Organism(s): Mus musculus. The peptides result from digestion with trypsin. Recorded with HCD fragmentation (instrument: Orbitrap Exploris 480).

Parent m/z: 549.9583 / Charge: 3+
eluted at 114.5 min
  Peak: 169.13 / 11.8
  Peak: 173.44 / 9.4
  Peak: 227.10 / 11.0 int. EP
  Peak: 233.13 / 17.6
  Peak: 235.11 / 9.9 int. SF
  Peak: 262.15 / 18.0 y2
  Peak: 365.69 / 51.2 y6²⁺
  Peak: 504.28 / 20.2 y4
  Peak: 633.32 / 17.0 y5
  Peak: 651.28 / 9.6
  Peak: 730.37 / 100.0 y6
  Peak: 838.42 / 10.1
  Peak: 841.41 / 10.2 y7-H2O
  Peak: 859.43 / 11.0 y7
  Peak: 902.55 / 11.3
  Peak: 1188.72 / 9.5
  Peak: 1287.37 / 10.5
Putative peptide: ASSFVLALEPELESR (fairly confident, 90%)
Molecular formula: C73H118N18O25
Precursor mass error: +0.9 ppm
Share of listed intensity explained: 73%
Bond coverage: 5 of 14
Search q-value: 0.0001
Protein match: Dolichyl-diphosphooligosaccharide--protein glycosyltransferase subunit 1 (Rpn1, Q91YQ5)
Residues: 67-81
Species: Mus musculus
Neutral mass: 1646.853 Da
Residues the ladder does not order: A1-L8, L12-E13, S14-R15